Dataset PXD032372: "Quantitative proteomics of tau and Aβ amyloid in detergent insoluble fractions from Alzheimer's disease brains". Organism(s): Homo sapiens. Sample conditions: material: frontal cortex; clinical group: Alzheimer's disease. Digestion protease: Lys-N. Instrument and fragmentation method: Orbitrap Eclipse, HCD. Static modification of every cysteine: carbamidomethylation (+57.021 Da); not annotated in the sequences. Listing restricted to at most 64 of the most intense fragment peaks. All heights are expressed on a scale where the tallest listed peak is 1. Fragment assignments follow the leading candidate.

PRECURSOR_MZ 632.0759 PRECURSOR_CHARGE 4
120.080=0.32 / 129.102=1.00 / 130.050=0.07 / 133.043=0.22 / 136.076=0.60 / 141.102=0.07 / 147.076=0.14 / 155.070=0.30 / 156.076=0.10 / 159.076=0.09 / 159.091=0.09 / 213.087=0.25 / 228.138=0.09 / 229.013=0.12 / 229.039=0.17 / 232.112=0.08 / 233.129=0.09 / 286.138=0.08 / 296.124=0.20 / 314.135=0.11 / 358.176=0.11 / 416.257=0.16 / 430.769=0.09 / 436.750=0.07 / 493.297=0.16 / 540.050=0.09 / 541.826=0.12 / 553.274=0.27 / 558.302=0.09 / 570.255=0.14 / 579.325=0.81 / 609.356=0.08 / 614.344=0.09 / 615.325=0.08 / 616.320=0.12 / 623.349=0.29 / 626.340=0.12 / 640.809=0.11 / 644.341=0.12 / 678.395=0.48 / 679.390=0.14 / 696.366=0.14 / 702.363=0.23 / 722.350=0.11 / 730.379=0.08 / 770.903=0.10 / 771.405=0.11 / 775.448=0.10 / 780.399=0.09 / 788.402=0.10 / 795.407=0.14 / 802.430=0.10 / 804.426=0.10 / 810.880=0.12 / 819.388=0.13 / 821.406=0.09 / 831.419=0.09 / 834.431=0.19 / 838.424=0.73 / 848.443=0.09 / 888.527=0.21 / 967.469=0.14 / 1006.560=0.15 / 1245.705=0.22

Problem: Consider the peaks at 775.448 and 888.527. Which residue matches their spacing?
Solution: Subtraction gives 113.079, which matches the residue mass of leucine or isoleucine (L/I) (113.084).

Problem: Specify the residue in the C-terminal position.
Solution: Q (glutamine).

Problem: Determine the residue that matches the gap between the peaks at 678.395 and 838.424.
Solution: Between the peaks lies a gap of 160.029, matching cysteine (C) with carbamidomethylation, for which the residue mass is 160.031.

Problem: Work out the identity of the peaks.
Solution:
129.102: b2++
130.050: y1-NH3
133.043: imm C(cam)
136.076: imm Y
147.076: y1
213.087: internal-PD
296.124: internal-PDT-H2O
314.135: internal-PDT
358.176: internal-PPY
416.257: y3
493.297: b8++
541.826: b9++
570.255: internal-PPYPD
579.325: y4
614.344: b10-H2O++
623.349: b10++
640.809: y10++
678.395: y5
770.903: b13-H2O++
771.405: b13-NH3++
775.448: b6
810.880: y13-NH3++
819.388: y13++
821.406: y6-NH3
838.424: y6
888.527: b7
967.469: y7
1245.705: b10

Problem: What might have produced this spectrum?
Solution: KKYQLNLPPYPDTECVYRLQ (99%)

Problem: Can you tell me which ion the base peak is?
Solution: m/z 129.102 = b2++; the first 2 residues (KK), charge 2+.

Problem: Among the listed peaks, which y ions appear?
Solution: y1, y3, y4, y5, y6, y7, y10 and y13.

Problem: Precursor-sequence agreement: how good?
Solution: The m/z calculates to 632.0769, so the error is -1.6 ppm.

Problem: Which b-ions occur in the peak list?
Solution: b2, b6, b7, b8, b9 and b10.